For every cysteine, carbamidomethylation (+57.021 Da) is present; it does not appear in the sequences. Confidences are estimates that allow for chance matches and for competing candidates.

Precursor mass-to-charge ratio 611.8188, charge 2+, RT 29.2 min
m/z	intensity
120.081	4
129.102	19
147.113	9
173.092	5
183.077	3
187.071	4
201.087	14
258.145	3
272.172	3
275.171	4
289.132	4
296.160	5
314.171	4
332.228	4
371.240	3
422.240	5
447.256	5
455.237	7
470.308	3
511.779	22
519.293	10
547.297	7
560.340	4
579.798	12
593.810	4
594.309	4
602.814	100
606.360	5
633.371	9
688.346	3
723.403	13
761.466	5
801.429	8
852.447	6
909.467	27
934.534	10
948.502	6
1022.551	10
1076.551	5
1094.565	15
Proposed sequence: EALGEYLDGKK
Match probability: 99%
Other contenders: none
Modified residues: none | Formula: C54H87N13O19 | Calculated monoisotopic mass: 1221.6241 Da | Matched intensity: 68% | Bond coverage: 9 of 10
Assigned peaks: [(602.814, "precursor-H2O²⁺"), (909.467, "y8"), (511.779, "y9²⁺"), (129.102, "y1-H2O"), (201.087, "b2"), (723.403, "y6"), (1022.551, "y9"), (147.113, "y1"), (455.237, "y8²⁺"), (547.297, "y10²⁺"), (852.447, "y7"), (173.092, "a2"), (447.256, "y4"), (296.160, "b3-H2O"), (332.228, "y3"), (560.340, "y5"), (314.171, "b3"), (187.071, "int GE"), (183.077, "b2-H2O")]

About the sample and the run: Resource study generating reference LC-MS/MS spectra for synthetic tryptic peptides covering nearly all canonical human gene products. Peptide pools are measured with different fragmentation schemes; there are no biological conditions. Sample conditions: run type: standard. Precursor fragmentation: HCD. Material: synthetic peptides.